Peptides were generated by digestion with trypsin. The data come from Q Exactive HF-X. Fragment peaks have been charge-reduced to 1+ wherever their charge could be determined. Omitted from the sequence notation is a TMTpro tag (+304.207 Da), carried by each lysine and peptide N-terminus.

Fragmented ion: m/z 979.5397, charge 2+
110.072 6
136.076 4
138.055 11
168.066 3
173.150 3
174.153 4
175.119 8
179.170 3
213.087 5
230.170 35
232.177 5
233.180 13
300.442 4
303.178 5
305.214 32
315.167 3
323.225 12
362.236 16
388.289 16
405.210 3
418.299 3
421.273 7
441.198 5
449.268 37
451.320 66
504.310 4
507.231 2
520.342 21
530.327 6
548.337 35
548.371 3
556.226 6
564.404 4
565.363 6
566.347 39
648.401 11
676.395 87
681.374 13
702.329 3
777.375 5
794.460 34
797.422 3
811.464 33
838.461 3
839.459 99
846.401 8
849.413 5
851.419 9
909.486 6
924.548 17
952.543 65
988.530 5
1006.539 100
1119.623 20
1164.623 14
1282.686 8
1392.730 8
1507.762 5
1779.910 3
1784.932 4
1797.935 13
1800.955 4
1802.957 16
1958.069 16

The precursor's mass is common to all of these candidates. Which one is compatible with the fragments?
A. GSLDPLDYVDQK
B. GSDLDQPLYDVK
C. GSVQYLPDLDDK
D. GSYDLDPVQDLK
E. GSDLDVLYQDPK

Candidate C, GSVQYLPDLDDK. b and y ion matches: 4 for A, 4 for B, 17 for C, 5 for D and 5 for E.

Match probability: 99%
Ion assignments: [(136.076, "immonium Y"), (213.087, "PD internal"), (305.214, "whole tag"), (315.167, "SVQ internal"), (362.236, "b_1"), (421.273, "a_2"), (441.198, "PDLD internal"), (449.268, "b_2"), (451.320, "y_1"), (520.342, "a_3"), (530.327, "b_3-H2O"), (548.337, "b_3"), (556.226, "PDLDD internal"), (566.347, "y_2"), (648.401, "a_4"), (676.395, "b_4"), (681.374, "y_3"), (794.460, "y_4"), (811.464, "a_5"), (839.459, "b_5"), (909.486, "y_5"), (924.548, "a_6"), (952.543, "b_6"), (988.530, "y_6-H2O"), (1006.539, "y_6"), (1119.623, "y_7"), (1164.623, "b_8"), (1282.686, "y_8"), (1392.730, "b_10"), (1507.762, "b_11"), (1958.069, "parent")]